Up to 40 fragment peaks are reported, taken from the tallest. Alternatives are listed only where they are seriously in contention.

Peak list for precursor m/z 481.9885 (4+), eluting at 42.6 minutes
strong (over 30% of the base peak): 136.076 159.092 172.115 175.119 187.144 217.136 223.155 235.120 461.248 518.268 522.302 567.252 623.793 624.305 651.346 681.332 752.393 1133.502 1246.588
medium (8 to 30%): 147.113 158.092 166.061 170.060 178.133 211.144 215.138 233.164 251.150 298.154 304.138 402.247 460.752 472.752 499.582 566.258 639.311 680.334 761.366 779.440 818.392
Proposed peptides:
#1 MLSPHILGE[+57.0215]EHYNTAR (50%)
#2 MLSPHILGEE[+57.0215]HYNTAR (15%)
#3 none of these (35%)
Observed mass: 1923.925 Da
Fragment matches under the best match: y1+ 175.119, y4+ 461.248, y5+ 624.305, y6+ 761.366, y9+ 1133.502, y9++ 567.252, y10+ 1246.588, y10++ 623.793, y11++ 680.334, y12+++ 499.582, b9++ 518.268, y1-NH3+ 158.092, a2+ 217.136, int HI-CO 223.155, int PH 235.120, int HI 251.150, Imm-Y 136.076

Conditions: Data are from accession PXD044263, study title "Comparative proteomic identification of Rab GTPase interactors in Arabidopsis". Source species: Arabidopsis thaliana. Conditions of this sample: strain: Col-0; material: roots; treatment: naphthyl acetic acid; dose: 5 µM; time: 3 days after treatment (17 days growth); medium: 0.3x Murashige and Skoog, 1% sucrose, liquid; extract: anti-GFP co-immunoprecipitation of crosslinked microsomes. The proteins had been digested by trypsin. Data were collected on Q Exactive.